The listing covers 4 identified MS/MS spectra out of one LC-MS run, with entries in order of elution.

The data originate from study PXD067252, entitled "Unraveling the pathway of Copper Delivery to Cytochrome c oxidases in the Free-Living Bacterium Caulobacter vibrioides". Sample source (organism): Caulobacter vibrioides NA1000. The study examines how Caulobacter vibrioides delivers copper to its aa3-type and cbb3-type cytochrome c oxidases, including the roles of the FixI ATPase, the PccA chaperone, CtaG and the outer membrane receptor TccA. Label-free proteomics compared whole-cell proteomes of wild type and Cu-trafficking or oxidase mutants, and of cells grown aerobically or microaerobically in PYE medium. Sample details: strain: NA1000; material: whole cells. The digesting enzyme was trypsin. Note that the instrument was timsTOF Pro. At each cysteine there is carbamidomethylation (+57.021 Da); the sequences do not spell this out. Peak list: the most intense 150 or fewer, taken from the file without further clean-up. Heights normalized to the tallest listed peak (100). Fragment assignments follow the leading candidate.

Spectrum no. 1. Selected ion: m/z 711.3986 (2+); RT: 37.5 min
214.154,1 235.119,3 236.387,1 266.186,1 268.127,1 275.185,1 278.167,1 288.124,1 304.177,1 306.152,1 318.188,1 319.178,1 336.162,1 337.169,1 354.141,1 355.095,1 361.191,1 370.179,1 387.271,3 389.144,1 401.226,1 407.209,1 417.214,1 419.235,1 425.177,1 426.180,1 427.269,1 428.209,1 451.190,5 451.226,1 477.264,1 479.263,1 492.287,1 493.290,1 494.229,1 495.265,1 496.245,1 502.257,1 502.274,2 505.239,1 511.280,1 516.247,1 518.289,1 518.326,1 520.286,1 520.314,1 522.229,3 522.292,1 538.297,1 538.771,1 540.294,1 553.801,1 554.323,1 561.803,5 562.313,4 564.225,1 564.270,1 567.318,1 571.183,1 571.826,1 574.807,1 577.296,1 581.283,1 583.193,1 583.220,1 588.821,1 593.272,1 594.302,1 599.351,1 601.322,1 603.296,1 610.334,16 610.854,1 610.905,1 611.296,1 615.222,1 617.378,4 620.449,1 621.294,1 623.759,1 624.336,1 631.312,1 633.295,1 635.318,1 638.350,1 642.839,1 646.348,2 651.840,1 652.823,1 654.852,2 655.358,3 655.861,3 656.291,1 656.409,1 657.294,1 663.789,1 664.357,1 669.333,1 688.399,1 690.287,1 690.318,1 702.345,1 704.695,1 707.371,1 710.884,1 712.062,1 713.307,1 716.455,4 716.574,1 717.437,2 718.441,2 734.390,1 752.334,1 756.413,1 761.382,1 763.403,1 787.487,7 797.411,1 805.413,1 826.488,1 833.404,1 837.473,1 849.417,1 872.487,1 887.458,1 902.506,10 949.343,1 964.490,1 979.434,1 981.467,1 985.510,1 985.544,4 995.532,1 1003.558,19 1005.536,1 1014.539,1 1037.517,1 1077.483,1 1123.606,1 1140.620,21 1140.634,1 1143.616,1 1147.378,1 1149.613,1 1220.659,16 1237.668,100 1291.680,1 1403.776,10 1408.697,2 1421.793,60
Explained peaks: 387.271 [y3+]; 617.378 [y5+]; 716.455 [y6+]; 787.487 [y7+]; 902.506 [y8+]; 1003.558 [y9+]; 502.274 [y9++]; 1140.620 [y10+]; 1237.668 [y11+]; 654.852 [y12++]; 419.235 [b4+]; 520.286 [b5+]; 635.318 [b6+]; 805.413 [b8+]; 574.807 [b11++]; 624.336 [b12++]; 985.544 [y9-H2O+]; 1123.606 [y10-NH3+]; 561.803 [y10-H2O++]; 1220.659 [y11-NH3+]; 610.334 [y11-H2O++]; 1291.680 [y12-NH3+]; 646.348 [y12-NH3++]; 401.226 [b4-H2O+]; 1421.793 [prec+]; 235.119 [internal PH]; 354.141 [internal HTD]; 425.177 [internal HTDA]; 451.190 [internal PHTD]; 522.229 [internal PHTDA]; 621.294 [internal PHTDAV]; 655.358 [y12++ iso1]; 655.861 [y12++ iso2]
Shortlist:
1. LAPHTDAVVMLVR (99%)
Mods: none
Monoisotopic mass: 1420.7861 Da
Precursor mass error: -2.4 ppm
Share of listed intensity explained: 77%
Bonds covered: 11 of 12
Species: Caulobacter vibrioides

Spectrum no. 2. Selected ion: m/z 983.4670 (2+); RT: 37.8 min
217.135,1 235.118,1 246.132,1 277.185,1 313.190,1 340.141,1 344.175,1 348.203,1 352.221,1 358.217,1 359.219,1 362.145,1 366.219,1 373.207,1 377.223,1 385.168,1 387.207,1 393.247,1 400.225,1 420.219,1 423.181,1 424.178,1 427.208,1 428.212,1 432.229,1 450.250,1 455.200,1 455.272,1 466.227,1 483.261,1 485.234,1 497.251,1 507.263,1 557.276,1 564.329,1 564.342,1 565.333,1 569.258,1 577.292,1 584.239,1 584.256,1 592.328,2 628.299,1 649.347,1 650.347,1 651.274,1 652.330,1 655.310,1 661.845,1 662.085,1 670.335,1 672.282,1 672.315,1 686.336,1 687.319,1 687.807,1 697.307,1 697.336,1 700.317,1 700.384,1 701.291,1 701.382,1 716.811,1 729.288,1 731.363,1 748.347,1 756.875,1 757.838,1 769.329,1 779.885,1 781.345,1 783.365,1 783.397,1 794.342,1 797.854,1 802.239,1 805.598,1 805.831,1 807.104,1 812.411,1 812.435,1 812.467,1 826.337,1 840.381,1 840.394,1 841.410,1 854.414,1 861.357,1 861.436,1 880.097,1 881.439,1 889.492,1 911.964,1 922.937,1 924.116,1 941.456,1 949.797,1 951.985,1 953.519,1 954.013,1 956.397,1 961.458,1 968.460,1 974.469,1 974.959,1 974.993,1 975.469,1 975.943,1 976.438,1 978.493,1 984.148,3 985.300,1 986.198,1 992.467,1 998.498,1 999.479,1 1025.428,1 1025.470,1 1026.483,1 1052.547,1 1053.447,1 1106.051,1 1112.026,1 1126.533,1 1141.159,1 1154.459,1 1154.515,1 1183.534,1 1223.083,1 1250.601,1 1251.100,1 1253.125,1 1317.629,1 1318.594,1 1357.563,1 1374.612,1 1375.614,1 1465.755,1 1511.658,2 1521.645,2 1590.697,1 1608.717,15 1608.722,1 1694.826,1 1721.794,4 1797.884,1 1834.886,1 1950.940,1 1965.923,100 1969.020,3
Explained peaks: 420.219 [y4+]; 557.276 [y5+]; 783.365 [y7+]; 840.394 [y8+]; 968.460 [y9+]; 1025.470 [y10+]; 1154.515 [y11+]; 1374.612 [y13+]; 687.807 [y13++]; 1511.658 [y14+]; 1608.717 [y15+]; 1721.794 [y16+]; 1834.886 [y17+]; 358.217 [b3+]; 455.272 [b4+]; 592.328 [b5+]; 649.347 [b6+]; 812.411 [b7+]; 941.456 [b8+]; 1126.533 [b10+]; 1357.563 [y13-NH3+]; 1590.697 [y15-H2O+]; 217.135 [a2+]; 564.329 [a5+]; 974.469 [prec-H2O++]; 974.959 [prec-NH3++]; 1965.923 [prec+]; 565.333 [a5+ iso1]; 650.347 [b6+ iso1]; 1375.614 [y13+ iso1]
Shortlist:
1. MLLPHGYEGQGPEHSSAR (90%)
Mods: none
Monoisotopic mass: 1964.9163 Da
Precursor mass error: +1.6 ppm
Share of listed intensity explained: 80%
Bonds covered: 13 of 17
Species: Caulobacter vibrioides

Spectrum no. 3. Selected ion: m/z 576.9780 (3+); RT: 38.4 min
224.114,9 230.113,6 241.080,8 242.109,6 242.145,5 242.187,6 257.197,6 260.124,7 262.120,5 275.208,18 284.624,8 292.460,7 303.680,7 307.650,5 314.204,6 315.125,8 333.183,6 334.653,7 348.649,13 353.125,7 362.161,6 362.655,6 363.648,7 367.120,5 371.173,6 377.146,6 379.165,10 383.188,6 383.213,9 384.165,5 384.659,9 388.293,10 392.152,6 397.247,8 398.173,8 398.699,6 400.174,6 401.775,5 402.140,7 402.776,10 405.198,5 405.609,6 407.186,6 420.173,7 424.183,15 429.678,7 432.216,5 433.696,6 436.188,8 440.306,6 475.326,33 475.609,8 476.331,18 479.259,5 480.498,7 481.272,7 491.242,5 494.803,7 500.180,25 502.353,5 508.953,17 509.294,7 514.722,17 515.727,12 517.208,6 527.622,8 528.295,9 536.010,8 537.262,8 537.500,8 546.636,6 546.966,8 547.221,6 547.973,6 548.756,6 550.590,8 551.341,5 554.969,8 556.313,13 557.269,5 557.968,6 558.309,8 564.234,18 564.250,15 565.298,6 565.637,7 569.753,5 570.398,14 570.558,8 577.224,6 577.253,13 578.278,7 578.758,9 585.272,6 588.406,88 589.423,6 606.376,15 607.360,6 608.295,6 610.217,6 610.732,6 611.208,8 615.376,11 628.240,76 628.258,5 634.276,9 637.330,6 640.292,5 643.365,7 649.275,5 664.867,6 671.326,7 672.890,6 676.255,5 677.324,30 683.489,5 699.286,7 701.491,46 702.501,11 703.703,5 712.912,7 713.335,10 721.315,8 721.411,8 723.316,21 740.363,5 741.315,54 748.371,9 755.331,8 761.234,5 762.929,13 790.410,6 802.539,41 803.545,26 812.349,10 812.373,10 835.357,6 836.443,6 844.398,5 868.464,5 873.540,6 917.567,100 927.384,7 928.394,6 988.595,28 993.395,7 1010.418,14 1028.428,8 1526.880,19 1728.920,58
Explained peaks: 275.208 [y2+]; 388.293 [y3+]; 475.326 [y4+]; 588.406 [y5+]; 701.491 [y6+]; 802.539 [y7+]; 401.775 [y7++]; 917.567 [y8+]; 988.595 [y9+]; 494.803 [y9++]; 551.341 [y10++]; 615.376 [y11++]; 672.890 [y12++]; 721.411 [y13++]; 762.929 [y14++]; 836.443 [y15++]; 557.968 [y15+++]; 500.180 [b5+]; 628.240 [b6+]; 741.315 [b7+]; 812.349 [b8+]; 927.384 [b9+]; 1028.428 [b10+]; 257.197 [y2-H2O+]; 570.398 [y5-H2O+]; 683.489 [y6-H2O+]; 606.376 [y11-H2O++]; 712.912 [y13-NH3++]; 610.217 [b6-H2O+]; 611.208 [b6-NH3+]; 677.324 [b7-CH4SO+]; 723.316 [b7-H2O+]; 1010.418 [b10-H2O+]; 1728.920 [prec+]; 242.187 [internal LK]; 424.183 [internal T(-h2o)PDQ]; 640.292 [internal PDQLAD]; 476.331 [y4+ iso1]; 702.501 [y6+ iso1]; 803.545 [y7+ iso1]; 928.394 [b9+ iso1]
Shortlist:
1. GM(ox)T(-h2o)PDQLADTLISLKK (85%)
Mods: oxidation on M2 and dehydration on T3
Monoisotopic mass: 1727.9128 Da
Precursor mass error: -0.3 ppm
Share of listed intensity explained: 52%
Bonds covered: 14 of 15
Species: Caulobacter vibrioides

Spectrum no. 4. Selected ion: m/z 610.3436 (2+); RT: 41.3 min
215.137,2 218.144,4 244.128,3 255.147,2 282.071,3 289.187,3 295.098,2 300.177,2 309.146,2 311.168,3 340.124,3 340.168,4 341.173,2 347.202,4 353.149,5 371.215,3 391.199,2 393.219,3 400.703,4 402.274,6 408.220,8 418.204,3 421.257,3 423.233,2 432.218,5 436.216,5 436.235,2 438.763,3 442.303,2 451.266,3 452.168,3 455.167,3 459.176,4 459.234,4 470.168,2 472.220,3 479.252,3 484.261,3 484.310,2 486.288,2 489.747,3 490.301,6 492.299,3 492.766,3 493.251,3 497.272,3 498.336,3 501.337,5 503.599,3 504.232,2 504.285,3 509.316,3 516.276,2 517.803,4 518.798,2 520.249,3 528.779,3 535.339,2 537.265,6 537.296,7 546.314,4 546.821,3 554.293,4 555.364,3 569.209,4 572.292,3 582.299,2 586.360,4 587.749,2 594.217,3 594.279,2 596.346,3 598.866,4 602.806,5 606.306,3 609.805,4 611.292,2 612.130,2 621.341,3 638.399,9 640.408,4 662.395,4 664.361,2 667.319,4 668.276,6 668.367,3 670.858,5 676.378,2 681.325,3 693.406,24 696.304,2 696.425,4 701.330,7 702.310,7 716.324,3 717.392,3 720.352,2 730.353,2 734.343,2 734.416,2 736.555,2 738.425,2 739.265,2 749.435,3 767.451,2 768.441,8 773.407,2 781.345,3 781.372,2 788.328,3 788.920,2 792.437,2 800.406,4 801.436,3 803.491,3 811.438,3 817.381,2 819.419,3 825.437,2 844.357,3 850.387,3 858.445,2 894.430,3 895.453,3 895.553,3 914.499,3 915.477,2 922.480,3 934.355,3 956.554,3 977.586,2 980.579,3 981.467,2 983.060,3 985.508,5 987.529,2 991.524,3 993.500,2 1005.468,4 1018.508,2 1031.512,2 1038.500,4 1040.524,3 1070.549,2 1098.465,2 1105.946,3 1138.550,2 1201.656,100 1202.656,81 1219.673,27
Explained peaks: 289.187 [y3+]; 402.274 [y4+]; 501.337 [y5+]; 638.399 [y6+]; 767.451 [y7+]; 977.586 [y9+]; 517.803 [y10++]; 546.314 [y11++]; 340.168 [b4+]; 582.299 [b6+]; 537.296 [b11++]; 484.310 [y5-NH3+]; 749.435 [y7-H2O+]; 436.216 [b5-NH3+]; 701.330 [b7-H2O+]; 702.310 [b7-NH3+]; 800.406 [b8-H2O+]; 400.703 [b8-H2O++]; 985.508 [b10-NH3+]; 492.766 [b10-H2O++]; 493.251 [b10-NH3++]; 528.779 [b11-NH3++]; 554.293 [a6+]; 1219.673 [prec+]
Shortlist:
1. QGGPLEHVIAAK (99%)
Mods: none
Monoisotopic mass: 1218.6721 Da
Precursor mass error: +0.5 ppm
Share of listed intensity explained: 18%
Bonds covered: 10 of 11
Species: Caulobacter vibrioides